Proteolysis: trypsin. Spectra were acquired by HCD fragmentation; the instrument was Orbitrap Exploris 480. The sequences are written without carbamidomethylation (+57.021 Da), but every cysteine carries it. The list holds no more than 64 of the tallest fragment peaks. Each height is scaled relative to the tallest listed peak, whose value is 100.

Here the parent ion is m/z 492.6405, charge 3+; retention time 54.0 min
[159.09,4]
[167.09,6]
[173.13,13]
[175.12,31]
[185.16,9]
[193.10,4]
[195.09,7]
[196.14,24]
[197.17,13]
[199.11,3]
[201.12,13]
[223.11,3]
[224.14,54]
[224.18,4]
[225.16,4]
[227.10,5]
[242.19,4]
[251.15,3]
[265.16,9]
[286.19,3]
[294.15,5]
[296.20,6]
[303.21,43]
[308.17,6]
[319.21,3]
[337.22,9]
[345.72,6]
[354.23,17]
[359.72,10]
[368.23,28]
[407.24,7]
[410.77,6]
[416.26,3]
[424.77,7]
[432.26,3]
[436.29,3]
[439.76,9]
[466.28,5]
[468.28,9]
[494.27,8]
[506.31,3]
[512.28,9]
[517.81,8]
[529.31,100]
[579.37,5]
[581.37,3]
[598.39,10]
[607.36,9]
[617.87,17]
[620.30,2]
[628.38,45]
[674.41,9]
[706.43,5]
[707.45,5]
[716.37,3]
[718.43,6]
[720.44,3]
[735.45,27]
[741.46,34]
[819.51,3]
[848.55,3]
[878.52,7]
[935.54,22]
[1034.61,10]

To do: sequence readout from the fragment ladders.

Neutral mass 1474.900 Da (precursor m/z 492.6405, 3+).

y fragments, read from the C-terminus, starting with one water and one proton (19.018):
y1 175.12: +156.10 = R
y2 303.21: +128.09 = K
y3 432.26: +129.05 = E
y4 529.31: +97.05 = P
y5 628.38: +99.07 = V
y6 741.46: +113.08 = L/I
y7 878.52: +137.06 = H
y8 935.54: +57.02 = G
y9 1034.61: +99.07 = V
Subtract the last y ion from the whole peptide (MH+): 441.30 = an open gap

b ions: N-terminus first, starting mass one proton (1.007):
b2 242.19: +241.18 = a gap that fits K + L/I (order open)
b ion 598.39: +356.20 = an open gap
b ion 735.45: +137.06 = H

Joining the ladders at b 242.19 and y 1034.61: 200.11 = a gap that fits L/I + S, or T + V (order open)

These steps get as far as [241.18][200.11]VGHLVPEKR, leaving the gaps open. Any L could be I.

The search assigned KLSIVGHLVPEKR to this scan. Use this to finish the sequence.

- KL: calculated 241.179, observed 241.18
- SI: calculated 200.116, observed 200.11
Peptide mass: 1474.898 Da (calculated).

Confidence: 99%
Peaks accounted for:
- internal-GH-CO, 167.09
- internal-LS-CO, 173.13
- y_1, 175.12
- internal-GH, 195.09
- internal-PE-CO, 199.11
- internal-LS, 201.12
- b_2-H2O, 224.18
- b_2-NH3, 225.16
- internal-PE, 227.10
- b_2, 242.19
- internal-HL, 251.15
- y_4++, 265.16
- y_2-NH3, 286.19
- internal-VGH, 294.15
- y_2, 303.21
- internal-GHL, 308.17
- b_7-NH3++, 359.72
- b_7++, 368.23
- internal-IVGH, 407.24
- b_8-NH3++, 416.26
- b_8++, 424.77
- y_3, 432.26
- y_7++, 439.76
- y_8++, 468.28
- y_4-NH3, 512.28
- y_9++, 517.81
- y_4, 529.31
- b_6-NH3, 581.37
- b_6, 598.39
- y_11++, 617.87
- y_5, 628.38
- y_12++, 674.41
- a_7, 707.45
- b_7-NH3, 718.43
- b_7, 735.45
- y_6, 741.46
- y_7, 878.52
- y_8, 935.54
- y_9, 1034.61